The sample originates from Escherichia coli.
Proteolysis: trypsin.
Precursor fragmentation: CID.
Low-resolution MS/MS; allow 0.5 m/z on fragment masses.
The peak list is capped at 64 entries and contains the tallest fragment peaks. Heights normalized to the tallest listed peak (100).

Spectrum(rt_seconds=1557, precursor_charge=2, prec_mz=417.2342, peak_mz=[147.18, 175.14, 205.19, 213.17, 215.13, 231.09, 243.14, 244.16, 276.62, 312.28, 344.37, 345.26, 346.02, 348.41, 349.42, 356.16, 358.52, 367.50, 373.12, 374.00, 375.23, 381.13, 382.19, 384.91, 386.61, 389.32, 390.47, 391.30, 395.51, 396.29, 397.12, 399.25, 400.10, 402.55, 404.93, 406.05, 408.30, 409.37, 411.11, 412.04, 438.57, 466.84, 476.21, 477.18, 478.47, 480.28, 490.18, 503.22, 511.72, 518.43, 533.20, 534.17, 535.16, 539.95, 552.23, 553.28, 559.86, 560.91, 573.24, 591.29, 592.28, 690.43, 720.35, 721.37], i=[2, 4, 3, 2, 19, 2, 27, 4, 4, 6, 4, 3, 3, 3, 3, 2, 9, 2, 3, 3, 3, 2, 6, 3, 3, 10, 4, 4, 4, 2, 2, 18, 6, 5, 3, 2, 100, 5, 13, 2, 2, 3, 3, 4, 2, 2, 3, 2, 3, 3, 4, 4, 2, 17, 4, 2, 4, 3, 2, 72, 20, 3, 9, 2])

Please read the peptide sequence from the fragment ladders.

The precursor ion at m/z 417.2342 carries charge 2+, so its neutral mass is 832.454 Da.

With water plus a proton (19.018) as the starting point, the y ladder from the C-terminus reads:
y1 147.18: +128.16 = K/Q
y3 389.32: +242.14 = tentatively E + L/I, or K/Q + N, order unknown
y5 591.29: +201.97 = tentatively A + M, or D + S, or T + T, order unknown
y6 720.35: +129.06 = E
Beyond the last y ion, up to the whole peptide (MH+): 113.11 = L/I

Putting the steps together: LE<gap 201.97><gap 242.14>(K/Q). This is not a full sequence. L is written for L/I.

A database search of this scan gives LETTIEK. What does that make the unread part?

TT weighs 202.095, for the gap of 201.97.
IE weighs 242.127, for the gap of 242.14.
Calculated mass 832.454 Da; observed 832.454 Da.

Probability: 0.99
Peak annotations: y1 (147.18), a2 (215.13), b2 (243.14), y3 (389.32), parent-H2O(2+) (408.30), y5 (591.29), y5 isotope (592.28), y6 (720.35), y6 isotope (721.37)